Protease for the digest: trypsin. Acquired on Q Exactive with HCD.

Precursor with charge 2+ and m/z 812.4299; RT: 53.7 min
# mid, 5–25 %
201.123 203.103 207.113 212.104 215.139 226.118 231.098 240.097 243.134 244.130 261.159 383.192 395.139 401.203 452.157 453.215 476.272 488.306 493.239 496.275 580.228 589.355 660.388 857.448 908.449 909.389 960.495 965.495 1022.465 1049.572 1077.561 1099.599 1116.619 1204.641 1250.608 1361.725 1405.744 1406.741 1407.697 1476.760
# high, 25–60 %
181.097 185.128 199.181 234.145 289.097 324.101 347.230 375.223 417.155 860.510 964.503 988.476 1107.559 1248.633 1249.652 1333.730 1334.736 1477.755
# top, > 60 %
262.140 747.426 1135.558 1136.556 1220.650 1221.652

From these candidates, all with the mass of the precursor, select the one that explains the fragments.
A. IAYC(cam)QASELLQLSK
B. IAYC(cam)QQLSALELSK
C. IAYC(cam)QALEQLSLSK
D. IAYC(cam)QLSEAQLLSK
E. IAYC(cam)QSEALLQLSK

The peptide is IAYC(cam)QQLSALELSK (B). Per candidate, the matched b and y ions number 5 for A, 10 for B, 5 for C, 5 for D and 5 for E.

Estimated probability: 90%
Explained peaks:
- b2, 185.13
- y2, 234.15
- y3, 347.23
- int AYC(cam), 395.14
- int SALE, 401.20
- int C(cam)QQ, 417.16
- int YC(cam)Q, 452.16
- y4, 476.27
- y5, 589.36
- y6, 660.39
- y7, 747.43
- y8, 860.51
- y10-NH3, 1099.60
- y10, 1116.62
- b13, 1477.76